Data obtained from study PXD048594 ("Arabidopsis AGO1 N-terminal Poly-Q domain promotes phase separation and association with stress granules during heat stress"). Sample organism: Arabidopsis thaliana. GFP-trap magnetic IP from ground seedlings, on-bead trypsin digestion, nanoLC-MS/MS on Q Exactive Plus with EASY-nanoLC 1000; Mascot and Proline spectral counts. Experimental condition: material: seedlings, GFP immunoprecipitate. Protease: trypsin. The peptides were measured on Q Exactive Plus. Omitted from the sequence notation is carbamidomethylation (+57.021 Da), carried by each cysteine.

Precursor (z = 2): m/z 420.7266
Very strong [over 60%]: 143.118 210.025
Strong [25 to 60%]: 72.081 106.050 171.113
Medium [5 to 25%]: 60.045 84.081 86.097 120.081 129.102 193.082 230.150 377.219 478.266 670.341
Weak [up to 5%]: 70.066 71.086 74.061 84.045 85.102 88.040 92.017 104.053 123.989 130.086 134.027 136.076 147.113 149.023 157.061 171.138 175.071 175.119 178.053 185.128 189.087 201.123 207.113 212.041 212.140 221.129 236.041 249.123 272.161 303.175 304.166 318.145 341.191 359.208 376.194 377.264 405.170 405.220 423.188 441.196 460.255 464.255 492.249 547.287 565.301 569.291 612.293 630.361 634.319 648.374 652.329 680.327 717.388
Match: AVTKFTSS
Reliability: 99%
Formula: C37H61N9O13 | Calculated monoisotopic mass: 839.4389 Da | Precursor error: -0.3 ppm | Share of listed intensity explained: 68% | Bond coverage: 5 of 7 | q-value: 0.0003 | Precursor neutral mass: 839.439 Da | Residues whose order the peaks leave open: A1-V2, F5-T6
Annotated peaks: {"imm S": 60.045, "imm V": 72.081, "imm T": 74.061, "imm K-NH3": 84.081, "y(1)-H2O": 88.040, "y(1)": 106.050, "imm F": 120.081, "a(2)": 143.118, "b(2)": 171.113, "y(2)-H2O": 175.071, "internal TS": 189.087, "y(2)": 193.082, "internal VT": 201.123, "internal TK-H2O": 212.140, "internal FT-CO": 221.129, "internal TK": 230.150, "internal FT": 249.123, "b(3)": 272.161, "internal TKF-H2O": 359.208, "internal TKF": 377.219, "y(4)-H2O": 423.188, "y(4)": 441.196, "internal TKFT": 478.266, "y(5)": 569.291, "b(6)-H2O": 630.361, "b(6)": 648.374, "y(6)-H2O": 652.329, "y(6)": 670.341, "b(7)-H2O": 717.388}